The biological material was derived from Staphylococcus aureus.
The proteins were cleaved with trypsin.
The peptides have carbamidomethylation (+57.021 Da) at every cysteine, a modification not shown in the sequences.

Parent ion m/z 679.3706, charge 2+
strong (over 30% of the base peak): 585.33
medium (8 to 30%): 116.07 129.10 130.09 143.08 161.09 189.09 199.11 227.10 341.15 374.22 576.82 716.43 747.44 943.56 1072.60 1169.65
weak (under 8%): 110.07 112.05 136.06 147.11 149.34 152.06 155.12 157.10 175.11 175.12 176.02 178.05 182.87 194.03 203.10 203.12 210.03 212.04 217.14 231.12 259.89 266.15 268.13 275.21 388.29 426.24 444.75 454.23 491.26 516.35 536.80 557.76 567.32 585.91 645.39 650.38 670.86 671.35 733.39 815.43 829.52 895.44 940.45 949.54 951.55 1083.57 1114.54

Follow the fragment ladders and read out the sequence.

The precursor's neutral mass is 1356.727 Da, given m/z 679.3706 and charge 2+.

y ladder from the C-terminus, baseline water + proton = 19.018:
y1 147.11: +128.09 = K
y2 275.21: +128.10 = K
y3 388.29: +113.08 = L/I
y4 516.35: +128.06 = Q
y5 645.39: +129.04 = E
y6 716.43: +71.04 = A
y7 829.52: +113.09 = L/I
y8 943.56: +114.04 = N
y9 1072.60: +129.04 = E
y10 1169.65: +97.05 = P
Whole peptide (MH+) minus the last y ion: 188.08 = a gap that fits S + T (order open)

Result: [gap 188.08]PENLAEQLKK, incomplete where a mass is shown. L is written for L/I.

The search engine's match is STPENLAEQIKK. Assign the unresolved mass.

ST accounts for the 188.08 gap (calc. 188.080).
Calculated mass 1356.725 Da; observed 1356.727 Da.

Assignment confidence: 99%
Explained peaks:
147.11	y1
275.21	y2
388.29	y3
516.35	y4
645.39	y5
716.43	y6
829.52	y7
943.56	y8
1072.60	y9
536.80	y9²⁺
1169.65	y10
585.33	y10²⁺
189.09	b2
129.10	y1-H2O
130.09	y1-NH3
576.82	y10-NH3²⁺
268.13	b3-H2O
161.09	a2
670.86	precursor-NH3²⁺
199.11	internal-TP
227.10	internal-PE
341.15	internal-PEN
454.23	internal-PENL